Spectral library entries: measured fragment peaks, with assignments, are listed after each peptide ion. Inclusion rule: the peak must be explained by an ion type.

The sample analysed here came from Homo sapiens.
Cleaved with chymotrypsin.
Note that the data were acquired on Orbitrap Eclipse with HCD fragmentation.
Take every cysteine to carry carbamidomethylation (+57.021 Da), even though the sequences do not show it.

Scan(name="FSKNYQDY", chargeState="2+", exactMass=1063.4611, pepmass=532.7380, masses=[917.40,900.38,883.39,866.37,830.37,813.34,768.37,751.34,640.31,493.24,477.25,460.22,407.16,297.11,279.10,278.11,250.12,244.09,235.11,216.13,207.11,182.08,136.08,120.08], heights=[21.2,12.4,11.0,7.2,15.3,5.6,6.6,5.6,13.2,6.3,14.3,5.8,7.5,32.4,9.3,6.4,6.3,5.5,8.9,10.5,25.0,53.6,59.7,100.0], ion=["y7","y7-NH3","b7","b7-NH3","y6","y6-NH3","b6","b6-NH3","b5","internal SKNY","b4","b4-NH3","y3-H2O","y2","y2-H2O","internal NY","internal NY-CO","internal QD","b2","internal SK","a2","y1","Y immonium","F immonium"])
Chance of being right: 99%

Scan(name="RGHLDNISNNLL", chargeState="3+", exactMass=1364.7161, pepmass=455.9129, masses=[1007.50,893.46,875.44,806.42,778.43,693.34,579.30,504.26,495.25,464.27,447.23,438.23,403.72,351.19,347.17,343.16,338.66,333.18,290.15,201.12,173.13,132.10], heights=[26.1,18.1,15.1,24.6,18.4,76.1,29.2,20.8,18.7,14.9,17.5,49.5,30.9,15.9,100.0,9.0,12.2,10.5,20.8,9.2,11.7,19.5], ion=["b9","b8","b8-H2O","b7","a7","b6","b5","b9^2","b9-H2O^2","b4","b8^2","b8-H2O^2","b7^2","b3","b6^2","internal LDN","b6-NH3^2","b3-H2O","b5^2","internal IS","internal IS-CO","y1"])
Chance of being right: 99%